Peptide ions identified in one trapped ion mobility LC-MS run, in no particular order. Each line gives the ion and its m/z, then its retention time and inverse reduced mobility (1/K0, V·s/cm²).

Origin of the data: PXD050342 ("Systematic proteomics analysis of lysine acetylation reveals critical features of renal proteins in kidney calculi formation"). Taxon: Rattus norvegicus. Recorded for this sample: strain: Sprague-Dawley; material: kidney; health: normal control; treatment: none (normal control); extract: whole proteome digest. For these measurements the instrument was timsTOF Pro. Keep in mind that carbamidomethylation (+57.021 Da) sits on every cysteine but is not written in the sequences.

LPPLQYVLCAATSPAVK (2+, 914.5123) RT 79.8 min; 1/K0 = 1.176
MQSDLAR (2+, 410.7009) RT 9.4 min; 1/K0 = 0.804
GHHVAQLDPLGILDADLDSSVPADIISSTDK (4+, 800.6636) RT 80.1 min; 1/K0 = 0.922
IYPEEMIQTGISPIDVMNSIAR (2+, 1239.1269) RT 81.6 min; 1/K0 = 1.356
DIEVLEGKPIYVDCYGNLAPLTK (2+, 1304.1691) RT 76.1 min; 1/K0 = 1.341
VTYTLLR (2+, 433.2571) RT 37.4 min; 1/K0 = 0.824
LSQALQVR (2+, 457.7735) RT 19.8 min; 1/K0 = 0.838
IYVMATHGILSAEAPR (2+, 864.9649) RT 50.4 min; 1/K0 = 1.181
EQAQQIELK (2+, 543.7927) RT 18.6 min; 1/K0 = 0.919
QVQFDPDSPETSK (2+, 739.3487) RT 23.3 min; 1/K0 = 1.021
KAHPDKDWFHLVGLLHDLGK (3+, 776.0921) RT 68.8 min; 1/K0 = 1.047
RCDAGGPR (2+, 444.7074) RT 4.6 min; 1/K0 = 0.791
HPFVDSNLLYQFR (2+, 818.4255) RT 65.2 min; 1/K0 = 1.100
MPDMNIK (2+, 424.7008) RT 26.9 min; 1/K0 = 0.808
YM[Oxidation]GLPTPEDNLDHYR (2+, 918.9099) RT 47.9 min; 1/K0 = 1.120
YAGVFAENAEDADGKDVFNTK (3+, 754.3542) RT 47.0 min; 1/K0 = 1.029
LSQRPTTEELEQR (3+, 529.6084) RT 14.9 min; 1/K0 = 0.820
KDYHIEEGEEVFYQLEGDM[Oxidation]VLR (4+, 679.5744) RT 69.2 min; 1/K0 = 0.876
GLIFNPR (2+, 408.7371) RT 40.2 min; 1/K0 = 0.802
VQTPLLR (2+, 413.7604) RT 28.7 min; 1/K0 = 0.795
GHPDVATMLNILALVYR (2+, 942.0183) RT 83.3 min; 1/K0 = 1.157
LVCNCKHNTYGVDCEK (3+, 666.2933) RT 9.0 min; 1/K0 = 0.913
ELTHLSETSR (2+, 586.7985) RT 11.2 min; 1/K0 = 0.929
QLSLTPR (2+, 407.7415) RT 24.0 min; 1/K0 = 0.826
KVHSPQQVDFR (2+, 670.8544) RT 11.1 min; 1/K0 = 0.974
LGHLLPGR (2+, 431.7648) RT 21.9 min; 1/K0 = 0.832
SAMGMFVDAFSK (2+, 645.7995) RT 72.9 min; 1/K0 = 0.955
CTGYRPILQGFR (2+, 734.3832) RT 41.6 min; 1/K0 = 1.043
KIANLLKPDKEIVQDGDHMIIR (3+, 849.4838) RT 46.0 min; 1/K0 = 1.129
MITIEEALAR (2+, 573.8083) RT 60.4 min; 1/K0 = 0.895
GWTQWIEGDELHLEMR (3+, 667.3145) RT 77.8 min; 1/K0 = 0.933
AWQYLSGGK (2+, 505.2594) RT 32.4 min; 1/K0 = 0.862
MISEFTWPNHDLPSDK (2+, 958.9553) RT 57.0 min; 1/K0 = 1.193
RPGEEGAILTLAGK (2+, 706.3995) RT 39.4 min; 1/K0 = 1.026
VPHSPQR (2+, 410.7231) RT 6.4 min; 1/K0 = 0.770
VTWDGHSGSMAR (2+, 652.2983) RT 16.2 min; 1/K0 = 0.979
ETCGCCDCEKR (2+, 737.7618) RT 6.3 min; 1/K0 = 0.999
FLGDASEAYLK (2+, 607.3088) RT 46.3 min; 1/K0 = 0.935
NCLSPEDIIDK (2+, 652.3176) RT 46.3 min; 1/K0 = 0.956
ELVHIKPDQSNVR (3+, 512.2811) RT 17.7 min; 1/K0 = 0.849
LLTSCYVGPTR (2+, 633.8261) RT 33.8 min; 1/K0 = 0.949
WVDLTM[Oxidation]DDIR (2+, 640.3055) RT 49.6 min; 1/K0 = 0.986
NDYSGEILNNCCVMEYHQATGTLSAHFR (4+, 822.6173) RT 59.3 min; 1/K0 = 1.063
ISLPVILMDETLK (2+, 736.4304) RT 81.1 min; 1/K0 = 1.066
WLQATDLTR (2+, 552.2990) RT 43.9 min; 1/K0 = 0.896
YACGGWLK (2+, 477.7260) RT 32.2 min; 1/K0 = 0.823
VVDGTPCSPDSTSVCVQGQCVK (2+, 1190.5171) RT 30.7 min; 1/K0 = 1.250
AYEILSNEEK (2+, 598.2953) RT 28.0 min; 1/K0 = 0.990
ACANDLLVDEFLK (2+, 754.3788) RT 77.8 min; 1/K0 = 1.052
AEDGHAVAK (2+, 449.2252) RT 5.7 min; 1/K0 = 0.813
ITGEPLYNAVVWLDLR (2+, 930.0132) RT 82.1 min; 1/K0 = 1.147
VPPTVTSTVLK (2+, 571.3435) RT 35.5 min; 1/K0 = 0.918
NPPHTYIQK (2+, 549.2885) RT 8.7 min; 1/K0 = 0.917
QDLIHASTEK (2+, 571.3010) RT 13.1 min; 1/K0 = 0.919
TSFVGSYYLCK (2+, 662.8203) RT 49.0 min; 1/K0 = 0.971
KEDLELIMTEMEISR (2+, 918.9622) RT 73.2 min; 1/K0 = 1.142